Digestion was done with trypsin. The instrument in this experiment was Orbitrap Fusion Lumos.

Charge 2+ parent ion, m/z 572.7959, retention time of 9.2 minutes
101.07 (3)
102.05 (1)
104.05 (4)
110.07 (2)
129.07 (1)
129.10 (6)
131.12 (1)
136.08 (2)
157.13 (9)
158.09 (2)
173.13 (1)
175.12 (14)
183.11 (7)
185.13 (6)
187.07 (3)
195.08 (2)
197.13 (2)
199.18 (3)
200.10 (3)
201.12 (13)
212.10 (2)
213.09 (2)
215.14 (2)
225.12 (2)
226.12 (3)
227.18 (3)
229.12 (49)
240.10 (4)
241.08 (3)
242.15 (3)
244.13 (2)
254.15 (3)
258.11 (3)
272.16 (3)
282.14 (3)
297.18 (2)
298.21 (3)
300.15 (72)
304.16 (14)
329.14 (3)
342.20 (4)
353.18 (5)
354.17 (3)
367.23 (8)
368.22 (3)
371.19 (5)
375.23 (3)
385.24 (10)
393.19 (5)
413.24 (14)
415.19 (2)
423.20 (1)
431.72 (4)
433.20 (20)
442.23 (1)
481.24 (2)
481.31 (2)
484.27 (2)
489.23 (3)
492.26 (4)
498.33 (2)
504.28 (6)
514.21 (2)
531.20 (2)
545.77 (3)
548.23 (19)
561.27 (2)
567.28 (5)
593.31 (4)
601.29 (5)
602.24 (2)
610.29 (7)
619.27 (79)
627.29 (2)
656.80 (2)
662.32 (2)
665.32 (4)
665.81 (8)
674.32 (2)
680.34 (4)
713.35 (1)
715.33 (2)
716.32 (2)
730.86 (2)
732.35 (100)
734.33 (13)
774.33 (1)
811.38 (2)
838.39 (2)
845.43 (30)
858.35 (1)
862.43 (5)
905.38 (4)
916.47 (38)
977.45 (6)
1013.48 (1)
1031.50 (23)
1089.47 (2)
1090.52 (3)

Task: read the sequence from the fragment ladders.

The 2+ precursor at m/z 572.7959 corresponds to a neutral mass of 1143.577 Da.

Start at 19.018 (water plus a proton) and follow the y series from the C-terminus:
y1 175.12: +156.10 = R
y2 304.16: +129.04 = E
y3 433.20: +129.04 = E
y4 548.23: +115.03 = D
y5 619.27: +71.04 = A
y6 732.35: +113.08 = L/I
y7 845.43: +113.08 = L/I
y8 916.47: +71.04 = A
y9 1031.50: +115.03 = D
Remaining mass between the last y ion and MH+: 113.08 = L/I

b series from the N-terminal end, starting value H+ (1.007):
b2 229.12: +228.11 = possibly D + L/I, or E + V, or M + P (order not shown)
b3 300.15: +71.03 = A
b4 413.24: +113.09 = L/I

We match the spectrum to LDALLADEER, calculated mass 1143.577 Da. These steps cannot tell L from I.

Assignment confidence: firm
Explained peaks: y1 = 175.12 | y2 = 304.16 | y3 = 433.20 | y4 = 548.23 | y5 = 619.27 | y6 = 732.35 | y7 = 845.43 | y8 = 916.47 | y9 = 1031.50 | b2 = 229.12 | b3 = 300.15 | b4 = 413.24 | y1-NH3 = 158.09 | y3-H2O = 415.19 | y4-NH3 = 531.20 | y5-NH3 = 602.24 | y6-NH3 = 715.33 | y9-H2O = 1013.48 | b3-H2O = 282.14 | a2 = 201.12 | a3 = 272.16 | a4 = 385.24 | internal AL-CO = 157.13 | internal AL = 185.13 | internal DA = 187.07 | internal LL-CO = 199.18 | internal LL = 227.18 | internal ALL = 298.21 | immonium E = 102.05